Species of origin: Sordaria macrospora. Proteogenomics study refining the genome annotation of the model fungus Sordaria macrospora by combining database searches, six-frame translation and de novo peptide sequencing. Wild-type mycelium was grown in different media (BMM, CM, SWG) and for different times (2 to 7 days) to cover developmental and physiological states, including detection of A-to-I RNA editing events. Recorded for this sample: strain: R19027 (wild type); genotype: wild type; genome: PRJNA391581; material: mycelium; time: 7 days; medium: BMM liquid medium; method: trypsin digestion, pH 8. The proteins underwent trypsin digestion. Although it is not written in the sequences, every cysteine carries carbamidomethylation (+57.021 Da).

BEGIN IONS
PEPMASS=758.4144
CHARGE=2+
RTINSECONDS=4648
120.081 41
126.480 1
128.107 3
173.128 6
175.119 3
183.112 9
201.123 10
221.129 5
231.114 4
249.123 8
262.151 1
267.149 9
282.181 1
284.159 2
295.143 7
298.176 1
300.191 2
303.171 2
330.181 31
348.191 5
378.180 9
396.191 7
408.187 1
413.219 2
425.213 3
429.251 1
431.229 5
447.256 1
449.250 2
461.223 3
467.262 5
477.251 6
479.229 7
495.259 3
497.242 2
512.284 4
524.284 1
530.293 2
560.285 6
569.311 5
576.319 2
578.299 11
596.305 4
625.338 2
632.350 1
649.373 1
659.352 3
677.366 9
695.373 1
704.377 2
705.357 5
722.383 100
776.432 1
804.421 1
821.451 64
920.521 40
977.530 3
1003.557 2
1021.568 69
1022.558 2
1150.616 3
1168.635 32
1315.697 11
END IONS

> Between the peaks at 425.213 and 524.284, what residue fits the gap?
The spacing comes out at 99.071. That corresponds to valine (V), residue mass 99.068.

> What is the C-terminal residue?
R, arginine.

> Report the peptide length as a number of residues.
The peptide has 13 residues.

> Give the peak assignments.
175.119: y1+; 262.151: y2+; 425.213: y3+; 524.284: y4+; 722.383: y6+; 821.451: y7+; 920.521: y8+; 1021.568: y9+; 1168.635: y10+; 1315.697: y11+; 201.123: b2+; 348.191: b3+; 495.259: b4+; 596.305: b5+; 695.373: b6+; 408.187: y3-NH3+; 704.377: y6-H2O+; 705.357: y6-NH3+; 804.421: y7-NH3+; 1003.557: y9-H2O+; 1150.616: y10-H2O+; 183.112: b2-H2O+; 330.181: b3-H2O+; 477.251: b4-H2O+; 578.299: b5-H2O+; 677.366: b6-H2O+; 776.432: b7-H2O+; 173.128: a2+; 467.262: a4+; 221.129: int. TF-CO; 231.114: int. TF-H2O; 249.123: int. TF; 267.149: int. FF-CO; 282.181: int. TVV-H2O; 295.143: int. FF; 298.176: int. VPT; 300.191: int. TVV; 378.180: int. TFF-H2O; 396.191: int. TFF; 497.242: int. TFFT; 120.081: imm. F

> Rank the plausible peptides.
VTFFTVVPTVYSR
Posterior probability: 99%